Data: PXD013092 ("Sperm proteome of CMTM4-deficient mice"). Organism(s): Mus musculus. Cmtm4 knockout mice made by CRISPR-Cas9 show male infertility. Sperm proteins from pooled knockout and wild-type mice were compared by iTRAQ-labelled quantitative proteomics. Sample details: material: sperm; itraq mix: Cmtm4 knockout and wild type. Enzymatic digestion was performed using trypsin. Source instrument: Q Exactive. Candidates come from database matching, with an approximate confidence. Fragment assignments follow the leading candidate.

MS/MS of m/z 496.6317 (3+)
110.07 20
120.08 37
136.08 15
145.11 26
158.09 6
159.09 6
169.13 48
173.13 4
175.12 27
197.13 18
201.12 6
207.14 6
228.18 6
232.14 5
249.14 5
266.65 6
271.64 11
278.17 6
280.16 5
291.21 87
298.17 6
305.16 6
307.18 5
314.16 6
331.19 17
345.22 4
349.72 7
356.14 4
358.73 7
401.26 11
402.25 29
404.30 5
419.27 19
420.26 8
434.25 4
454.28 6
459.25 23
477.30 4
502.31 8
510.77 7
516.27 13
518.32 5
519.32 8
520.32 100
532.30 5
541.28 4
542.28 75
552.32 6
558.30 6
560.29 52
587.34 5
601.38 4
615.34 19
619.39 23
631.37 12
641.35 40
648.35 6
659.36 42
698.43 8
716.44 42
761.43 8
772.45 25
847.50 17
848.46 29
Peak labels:
mz,ion
291.21,y1
419.27,y2
520.32,y3
619.39,y4
716.44,y5
358.73,y5 2+
331.19,b1
459.25,b2
560.29,b3
659.36,b4
772.45,b5
401.26,y2-H2O
402.25,y2-NH3
502.31,y3-H2O
601.38,y4-H2O
698.43,y5-H2O
349.72,y5-H2O 2+
542.28,b3-H2O
641.35,b4-H2O
532.30,a3
631.37,a4
169.13,internal PV-CO
173.13,internal TV-CO
197.13,internal PV
201.12,internal TV
298.17,internal PVT
159.09,imm(W)
145.11,tag ion
Potential peptides:
1. [+144.1021]-WQTVLPVTQK[+144.1021] (99%)
Elemental formula: C64[13C]6H114N16[15N]2O17; Calculated monoisotopic mass: 1486.8751 Da; Error: -1.3 ppm; Precursor neutral mass: 1486.873 Da; Stretches of unproven order: none